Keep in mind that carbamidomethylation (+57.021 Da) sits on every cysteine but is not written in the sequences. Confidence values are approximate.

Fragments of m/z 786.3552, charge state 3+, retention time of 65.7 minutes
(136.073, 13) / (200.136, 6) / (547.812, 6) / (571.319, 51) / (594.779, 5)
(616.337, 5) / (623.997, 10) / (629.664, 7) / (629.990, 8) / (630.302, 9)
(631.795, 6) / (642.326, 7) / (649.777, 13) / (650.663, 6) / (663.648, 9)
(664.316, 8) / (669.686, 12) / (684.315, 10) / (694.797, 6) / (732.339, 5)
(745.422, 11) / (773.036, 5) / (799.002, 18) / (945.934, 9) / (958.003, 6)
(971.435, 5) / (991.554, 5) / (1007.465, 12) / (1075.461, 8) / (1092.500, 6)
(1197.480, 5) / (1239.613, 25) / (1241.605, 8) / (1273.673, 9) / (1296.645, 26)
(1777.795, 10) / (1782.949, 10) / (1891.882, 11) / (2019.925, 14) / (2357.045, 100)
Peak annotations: Imm-Y at 136.073, y15^2 at 945.934, b8 at 971.435, y14 at 1777.795, y16 at 2019.925, parent at 2357.045
Suggested sequence: SSYEIDYIHSYAQDSEFFR (possible)
Neutral mass: 2356.044 Da

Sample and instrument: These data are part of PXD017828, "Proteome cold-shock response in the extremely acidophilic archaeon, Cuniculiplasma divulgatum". Sample species: Cuniculiplasma divulgatum. Experimental condition: strain: S5 (JCM 30642T); material: cells; medium: modified DSMZ medium 88. Protease for the digest: trypsin.